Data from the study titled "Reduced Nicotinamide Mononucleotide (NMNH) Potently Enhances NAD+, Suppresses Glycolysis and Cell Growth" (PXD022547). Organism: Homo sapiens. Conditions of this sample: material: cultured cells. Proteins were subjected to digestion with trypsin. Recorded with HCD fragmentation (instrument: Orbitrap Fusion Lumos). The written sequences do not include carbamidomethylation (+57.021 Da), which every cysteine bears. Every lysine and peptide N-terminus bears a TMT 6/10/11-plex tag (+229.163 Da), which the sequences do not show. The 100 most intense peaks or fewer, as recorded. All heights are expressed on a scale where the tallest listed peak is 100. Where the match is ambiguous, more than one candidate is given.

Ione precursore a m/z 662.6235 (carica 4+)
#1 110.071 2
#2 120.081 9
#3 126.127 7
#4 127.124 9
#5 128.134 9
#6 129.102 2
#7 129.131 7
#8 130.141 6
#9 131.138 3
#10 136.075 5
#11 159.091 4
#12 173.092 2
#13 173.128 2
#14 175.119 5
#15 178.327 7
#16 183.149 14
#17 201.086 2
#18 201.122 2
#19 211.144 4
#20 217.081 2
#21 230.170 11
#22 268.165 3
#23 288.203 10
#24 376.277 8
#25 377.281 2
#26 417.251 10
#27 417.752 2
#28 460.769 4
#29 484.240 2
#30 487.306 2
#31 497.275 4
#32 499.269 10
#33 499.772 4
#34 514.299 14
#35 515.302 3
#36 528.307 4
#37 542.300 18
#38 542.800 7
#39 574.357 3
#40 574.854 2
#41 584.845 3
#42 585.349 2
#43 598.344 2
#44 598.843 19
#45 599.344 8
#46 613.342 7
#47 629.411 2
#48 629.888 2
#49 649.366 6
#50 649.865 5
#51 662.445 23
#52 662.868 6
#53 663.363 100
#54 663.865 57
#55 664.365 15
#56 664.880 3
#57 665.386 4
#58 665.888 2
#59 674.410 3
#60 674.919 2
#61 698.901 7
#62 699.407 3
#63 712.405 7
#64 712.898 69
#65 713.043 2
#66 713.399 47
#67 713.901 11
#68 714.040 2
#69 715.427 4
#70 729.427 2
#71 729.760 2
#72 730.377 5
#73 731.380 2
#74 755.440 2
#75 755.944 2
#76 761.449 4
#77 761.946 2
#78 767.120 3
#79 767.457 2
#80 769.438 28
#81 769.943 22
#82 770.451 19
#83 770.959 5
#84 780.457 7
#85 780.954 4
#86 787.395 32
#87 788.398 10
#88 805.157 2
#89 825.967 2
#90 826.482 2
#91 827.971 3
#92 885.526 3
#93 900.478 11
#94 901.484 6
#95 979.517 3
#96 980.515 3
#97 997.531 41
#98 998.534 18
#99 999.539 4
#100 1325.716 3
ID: MKDSYIEVLLPLGSEPELR 0.99
Mods: only the fixed ones; Monoisotopic mass: 2646.4708 Da; Error: -2.2 ppm; Stretches of unproven order: M1-S4, S14-E15, P16-E17
Fragment annotation:
mz,ion
126.127,reporter ion
127.124,reporter ion
128.134,reporter ion
129.131,reporter ion
130.141,reporter ion
131.138,reporter ion
136.075,Imm-Y
175.119,y1
183.149,LP-CO internal
211.144,LP internal
217.081,SE internal
230.170,intact tag
268.165,PLG internal
288.203,y2
460.769,b4^2+
484.240,PLGSE internal
497.275,y4-NH3
499.269,y9^2+
499.772,y9^2+ 13C
514.299,y4
515.302,y4 13C
542.300,b5^2+
542.800,b5^2+ 13C
598.843,b6^2+
599.344,b6^2+ 13C
712.898,b8^2+
713.399,b8^2+ 13C
713.901,b8^2+ 13C2
730.377,y6
731.380,y6 13C
769.438,b9^2+
769.943,b9^2+ 13C
770.451,b9^2+ 13C2
770.959,b9^2+ 13C3
787.395,y7
788.398,y7 13C
900.478,y8
901.484,y8 13C
979.517,y9-H2O
997.531,y9
998.534,y9 13C
999.539,y9 13C2
1325.716,b7